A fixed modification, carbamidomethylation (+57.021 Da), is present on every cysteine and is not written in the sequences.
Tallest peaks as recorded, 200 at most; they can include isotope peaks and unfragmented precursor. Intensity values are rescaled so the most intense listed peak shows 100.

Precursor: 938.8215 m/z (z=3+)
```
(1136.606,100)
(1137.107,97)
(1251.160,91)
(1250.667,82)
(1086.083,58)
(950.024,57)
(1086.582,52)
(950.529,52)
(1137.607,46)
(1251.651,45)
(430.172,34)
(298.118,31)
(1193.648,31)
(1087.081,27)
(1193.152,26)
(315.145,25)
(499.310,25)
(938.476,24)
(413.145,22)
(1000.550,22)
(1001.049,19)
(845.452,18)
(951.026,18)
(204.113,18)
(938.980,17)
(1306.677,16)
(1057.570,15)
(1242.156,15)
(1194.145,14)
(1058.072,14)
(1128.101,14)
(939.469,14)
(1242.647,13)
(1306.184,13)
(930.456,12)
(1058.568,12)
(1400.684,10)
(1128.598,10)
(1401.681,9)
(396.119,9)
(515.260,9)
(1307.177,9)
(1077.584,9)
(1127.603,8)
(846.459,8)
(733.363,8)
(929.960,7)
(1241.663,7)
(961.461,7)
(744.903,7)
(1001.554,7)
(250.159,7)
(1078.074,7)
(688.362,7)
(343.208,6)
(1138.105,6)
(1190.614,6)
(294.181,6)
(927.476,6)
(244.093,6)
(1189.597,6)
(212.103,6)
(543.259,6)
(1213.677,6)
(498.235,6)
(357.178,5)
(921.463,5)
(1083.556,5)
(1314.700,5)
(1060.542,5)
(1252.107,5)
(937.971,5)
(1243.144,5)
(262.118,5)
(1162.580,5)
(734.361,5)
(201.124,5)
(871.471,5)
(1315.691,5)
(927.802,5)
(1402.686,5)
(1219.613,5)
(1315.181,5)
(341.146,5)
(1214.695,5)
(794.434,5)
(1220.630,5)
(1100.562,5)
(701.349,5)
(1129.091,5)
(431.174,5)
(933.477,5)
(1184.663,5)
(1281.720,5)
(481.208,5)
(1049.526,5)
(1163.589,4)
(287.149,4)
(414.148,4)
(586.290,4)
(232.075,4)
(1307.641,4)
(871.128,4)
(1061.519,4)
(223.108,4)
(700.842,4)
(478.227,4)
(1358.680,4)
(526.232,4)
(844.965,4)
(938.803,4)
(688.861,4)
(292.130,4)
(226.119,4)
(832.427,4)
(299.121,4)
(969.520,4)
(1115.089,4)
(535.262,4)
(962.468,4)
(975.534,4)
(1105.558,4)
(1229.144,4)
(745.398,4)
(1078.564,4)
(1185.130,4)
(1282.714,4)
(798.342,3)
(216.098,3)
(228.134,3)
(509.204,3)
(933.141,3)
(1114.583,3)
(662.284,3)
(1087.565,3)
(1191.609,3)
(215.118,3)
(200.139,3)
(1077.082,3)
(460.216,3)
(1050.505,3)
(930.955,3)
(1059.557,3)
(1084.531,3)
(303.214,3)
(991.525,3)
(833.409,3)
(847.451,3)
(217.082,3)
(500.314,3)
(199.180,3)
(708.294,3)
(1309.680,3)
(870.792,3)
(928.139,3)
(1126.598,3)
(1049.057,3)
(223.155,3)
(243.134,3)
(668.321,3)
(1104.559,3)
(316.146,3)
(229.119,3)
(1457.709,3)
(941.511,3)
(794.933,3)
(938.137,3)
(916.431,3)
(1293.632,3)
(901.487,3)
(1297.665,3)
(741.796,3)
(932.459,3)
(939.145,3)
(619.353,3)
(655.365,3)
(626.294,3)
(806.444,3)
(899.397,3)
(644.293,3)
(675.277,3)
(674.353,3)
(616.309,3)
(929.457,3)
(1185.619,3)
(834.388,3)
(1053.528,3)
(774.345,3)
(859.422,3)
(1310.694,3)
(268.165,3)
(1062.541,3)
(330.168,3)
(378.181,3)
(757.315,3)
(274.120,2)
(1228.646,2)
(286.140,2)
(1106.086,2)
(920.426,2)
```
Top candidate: WQDITGNTPLTVIGANASFTIDRPAR - confident
Molecular formula: C124H196N36O39; Calculated monoisotopic mass: 2813.4460 Da; Mass error: -1.2 ppm; Cleavages seen: 16 of 25; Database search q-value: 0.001; Neutral mass: 2813.443 Da; Termini: one end was not made by the enzyme
Peaks accounted for:
y22(2+) 1136.61
y22(2+) iso1 1137.11
y24(2+) iso1 1251.16
y24(2+) 1250.67
y21(2+) 1086.08
y18(2+) 950.02
y21(2+) iso1 1086.58
y18(2+) iso1 950.53
y22(2+) iso2 1137.61
y24(2+) iso2 1251.65
b3 430.17
b2-NH3 298.12
y23(2+) iso1 1193.65
y21(2+) iso2 1087.08
y23(2+) 1193.15
b2 315.15
y4 499.31
b3-NH3 413.15
y19(2+) 1000.55
y19(2+) iso1 1001.05
y18(2+) iso2 951.03
y25-NH3(2+) iso1 1306.68
y20(2+) 1057.57
y24-NH3(2+) 1242.16
y23(2+) iso2 1194.15
y20(2+) iso1 1058.07
y22-NH3(2+) 1128.10
y25-NH3(2+) 1306.18
y20(2+) iso2 1058.57
y22-NH3(2+) iso1 1128.60
a4 515.26
y25-NH3(2+) iso2 1307.18
y21-NH3(2+) 1077.58
y22-H2O(2+) 1127.60
y24-H2O(2+) 1241.66
y14(2+) 744.90
y19(2+) iso2 1001.55
y4(2+) 250.16
y13(2+) 688.36
y3 343.21
y22(2+) iso3 1138.11
int. QD 244.09
b4 543.26
int. QDI 357.18
y25(2+) 1314.70
int. TV 201.12
y15(2+) 794.43
y22-NH3(2+) iso2 1129.09
b3 iso1 431.17
parent-NH3(3+) iso1 933.48
a2 287.15
b3-NH3 iso1 414.15
y13-NH3 1358.68
b4-NH3 526.23
y16(2+) 844.97
y13(2+) iso1 688.86
b2-NH3 iso1 299.12
y8 975.53
b7-NH3 798.34
int. NT 216.10
parent-NH3(3+) 933.14
y21-H2O(2+) 1077.08
y4 iso1 500.31
y20-NH3(2+) 1049.06
b2 iso1 316.15
int. DI 229.12
y18-NH3(2+) 941.51
y15(2+) iso1 794.93
y17(2+) 901.49
b5-H2O 626.29
b8-NH3 899.40
b5 644.29
a5 616.31
int. DIT 330.17

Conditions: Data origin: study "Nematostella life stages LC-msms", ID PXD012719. The sample is from Nematostella vectensis. Cleavage enzyme: trypsin. Mass spectrometer Q Exactive, fragmentation HCD.